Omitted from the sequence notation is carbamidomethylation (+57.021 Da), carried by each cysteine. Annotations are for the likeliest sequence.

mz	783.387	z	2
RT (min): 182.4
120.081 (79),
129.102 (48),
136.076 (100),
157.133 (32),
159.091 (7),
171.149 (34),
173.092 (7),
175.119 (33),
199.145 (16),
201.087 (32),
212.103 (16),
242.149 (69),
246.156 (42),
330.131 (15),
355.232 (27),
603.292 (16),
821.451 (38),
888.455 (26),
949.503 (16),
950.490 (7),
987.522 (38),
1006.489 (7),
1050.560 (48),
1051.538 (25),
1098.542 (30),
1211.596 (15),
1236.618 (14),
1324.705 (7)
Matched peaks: {"120.081": "immonium F", "1050.560": "y9", "246.156": "y2", "821.451": "y7", "175.119": "y1", "201.087": "b2", "949.503": "y8", "330.131": "b3", "173.092": "a2", "159.091": "immonium W"}
Best match: AEEWTQSFILDAR
Certainty: fairly confident
Also possible: nothing close
Elemental formula: C70H104N18O23
Backbone bonds with an ion: 7 of 12
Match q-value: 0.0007

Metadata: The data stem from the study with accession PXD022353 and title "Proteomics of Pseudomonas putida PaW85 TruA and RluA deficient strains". The analysed material came from Pseudomonas putida KT2440. Conditions of this sample: strain: PaW85 (KT2440 isogenic); material: whole cells; genotype: wild type; medium: M9 glucose + casamino acids; time: mid-log phase. For digestion, trypsin was used. What were the spectra measured on? LTQ Orbitrap XL.